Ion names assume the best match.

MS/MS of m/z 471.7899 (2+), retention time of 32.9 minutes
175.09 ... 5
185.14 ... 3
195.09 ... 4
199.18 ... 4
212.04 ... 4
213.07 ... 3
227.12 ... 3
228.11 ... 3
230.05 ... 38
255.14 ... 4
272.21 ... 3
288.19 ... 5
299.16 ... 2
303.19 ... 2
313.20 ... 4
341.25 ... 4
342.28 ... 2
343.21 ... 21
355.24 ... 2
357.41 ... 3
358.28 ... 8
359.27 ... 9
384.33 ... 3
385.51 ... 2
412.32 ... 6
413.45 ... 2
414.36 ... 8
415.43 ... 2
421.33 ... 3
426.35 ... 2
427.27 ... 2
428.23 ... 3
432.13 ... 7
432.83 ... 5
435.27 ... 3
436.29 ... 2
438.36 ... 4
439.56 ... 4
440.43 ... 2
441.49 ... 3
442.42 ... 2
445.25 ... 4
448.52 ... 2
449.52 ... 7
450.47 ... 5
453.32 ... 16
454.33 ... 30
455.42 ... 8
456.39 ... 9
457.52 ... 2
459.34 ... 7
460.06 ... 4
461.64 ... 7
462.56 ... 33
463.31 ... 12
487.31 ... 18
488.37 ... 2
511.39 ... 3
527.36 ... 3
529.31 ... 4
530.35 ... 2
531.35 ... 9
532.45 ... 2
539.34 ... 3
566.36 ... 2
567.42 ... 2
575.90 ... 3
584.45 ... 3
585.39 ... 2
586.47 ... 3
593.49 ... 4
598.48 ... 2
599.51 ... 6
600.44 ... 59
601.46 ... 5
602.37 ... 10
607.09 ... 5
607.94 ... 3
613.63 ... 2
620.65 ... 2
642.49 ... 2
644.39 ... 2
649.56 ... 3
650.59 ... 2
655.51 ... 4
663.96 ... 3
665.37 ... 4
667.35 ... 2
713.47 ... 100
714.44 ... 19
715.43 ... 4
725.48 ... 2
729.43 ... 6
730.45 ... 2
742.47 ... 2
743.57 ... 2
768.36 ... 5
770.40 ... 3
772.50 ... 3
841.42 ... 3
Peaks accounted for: 175.09 y1 +R, 288.19 y2 +I, 359.27 y3 +A, 487.31 y4 +Q, 600.44 y5 +I, 713.47 y6 +I, 230.05 b2 +TQ, 343.21 b3 +I, 456.39 b4 +I, 341.25 y3-H2O, 566.36 b5-H2O, 462.56 precursor-H2O^2+, 457.52 b4 iso1, 488.37 y4 iso1, 601.46 y5 iso1, 714.44 y6 iso1
Leading candidate: TQIIQAIR
Posterior probability: 0.99
Not ruled out: none found
Chemical formula: C41H75N13O12 | Monoisotopic mass: 941.5658 Da | Precursor mass error: -0.6 ppm | Intensity explained: 49% | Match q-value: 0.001

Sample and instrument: Enzyme used for proteolysis: trypsin. Fragmentation by CID; spectra measured on LTQ Orbitrap Velos. Low-resolution MS/MS; allow 0.5 m/z on fragment masses.